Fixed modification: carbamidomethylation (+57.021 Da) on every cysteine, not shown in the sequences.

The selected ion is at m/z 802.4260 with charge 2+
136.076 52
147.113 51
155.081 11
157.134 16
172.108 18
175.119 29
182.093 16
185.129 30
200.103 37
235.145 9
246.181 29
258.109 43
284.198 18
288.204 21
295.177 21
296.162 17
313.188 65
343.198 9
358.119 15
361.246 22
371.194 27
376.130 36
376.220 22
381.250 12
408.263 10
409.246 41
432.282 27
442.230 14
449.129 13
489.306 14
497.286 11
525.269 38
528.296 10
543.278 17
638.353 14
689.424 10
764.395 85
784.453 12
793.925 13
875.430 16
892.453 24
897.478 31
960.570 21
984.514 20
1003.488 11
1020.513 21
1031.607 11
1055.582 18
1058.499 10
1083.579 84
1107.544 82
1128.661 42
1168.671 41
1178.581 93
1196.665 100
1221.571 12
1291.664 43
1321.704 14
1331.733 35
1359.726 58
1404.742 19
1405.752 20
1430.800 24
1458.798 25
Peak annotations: 175.119 is y1 +R | 288.204 is y2 +L | 764.395 is y6 | 892.453 is y7 +Q | 1020.513 is y8 +Q | 1107.544 is y9 +S | 1178.581 is y10 +A | 1291.664 is y11 +L | 1404.742 is y12 +L | 200.103 is b2 +QA | 313.188 is b3 +L | 875.430 is y7-NH3 | 1003.488 is y8-NH3 | 182.093 is b2-H2O | 295.177 is b3-H2O | 296.162 is b3-NH3 | 408.263 is b4-H2O | 409.246 is b4-NH3 | 172.108 is a2 | 157.134 is internal AL-CO | 185.129 is internal AL | 136.076 is Imm-Y | 1405.752 is y12 isotope
Call: QALLASQQPSYELR
Probability: 0.99
Close rivals: nothing close
Precursor mass error: +0.5 ppm | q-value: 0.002 | Residues whose order the peaks leave open: Q1-A2, P9-E12

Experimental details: Metaproteomic survey of the coral holobiont in nine reef-building coral species sampled as apparently healthy colonies or colonies with Stony Coral Tissue Loss Disease (SCTLD), to find molecular traits of disease progression shared across species. The runs here cover six species. Conditions of this sample: organism: Pseudodiploria clivosa; material: coral nubbin (tissue with skeleton). Digestion protease: trypsin. Instrument of acquisition: Orbitrap Fusion Lumos.